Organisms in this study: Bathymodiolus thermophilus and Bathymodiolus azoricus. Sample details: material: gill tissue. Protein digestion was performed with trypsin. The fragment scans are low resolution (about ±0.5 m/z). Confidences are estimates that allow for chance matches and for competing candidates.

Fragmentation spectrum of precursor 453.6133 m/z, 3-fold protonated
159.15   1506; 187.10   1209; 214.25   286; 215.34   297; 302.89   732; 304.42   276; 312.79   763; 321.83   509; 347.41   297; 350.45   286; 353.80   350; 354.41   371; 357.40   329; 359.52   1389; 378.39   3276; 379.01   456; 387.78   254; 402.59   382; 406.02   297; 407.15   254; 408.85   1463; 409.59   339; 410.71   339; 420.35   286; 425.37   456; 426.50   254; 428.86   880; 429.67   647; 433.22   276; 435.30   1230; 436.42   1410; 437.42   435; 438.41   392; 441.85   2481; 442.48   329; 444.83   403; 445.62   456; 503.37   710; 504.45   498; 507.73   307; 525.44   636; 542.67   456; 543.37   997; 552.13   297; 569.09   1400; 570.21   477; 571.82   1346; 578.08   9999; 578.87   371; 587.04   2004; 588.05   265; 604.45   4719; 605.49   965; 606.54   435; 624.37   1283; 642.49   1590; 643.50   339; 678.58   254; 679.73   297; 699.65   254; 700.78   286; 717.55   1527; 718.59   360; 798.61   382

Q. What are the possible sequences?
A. SVAAITVLTTIAAK
Confidence in the match: firm

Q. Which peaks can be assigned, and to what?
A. 159.15 [a2], 187.10 [b2], 359.52 [y7++], 378.39 [b8++], 408.85 [y8++], 428.86 [b9++], 503.37 [y5], 543.37 [b6], 571.82 [b12++], 578.08 [y12-H2O++], 587.04 [y12++], 604.45 [y6], 605.49 [y6 13C], 624.37 [b7-H2O], 642.49 [b7], 643.50 [b7 13C], 717.55 [y7], 718.59 [y7 13C]

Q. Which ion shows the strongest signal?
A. It is y12-H2O++ at m/z 578.08: the last 12 residues (AAITVLTTIAAK), charge 2+ after loss of water.

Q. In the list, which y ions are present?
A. y5, y6, y7, y8 and y12.

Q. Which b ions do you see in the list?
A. b2, b6, b7, b8, b9 and b12.

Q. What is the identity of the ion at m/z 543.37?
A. It is b6 at m/z 543.37: the first 6 residues (SVAAIT), charge 1+.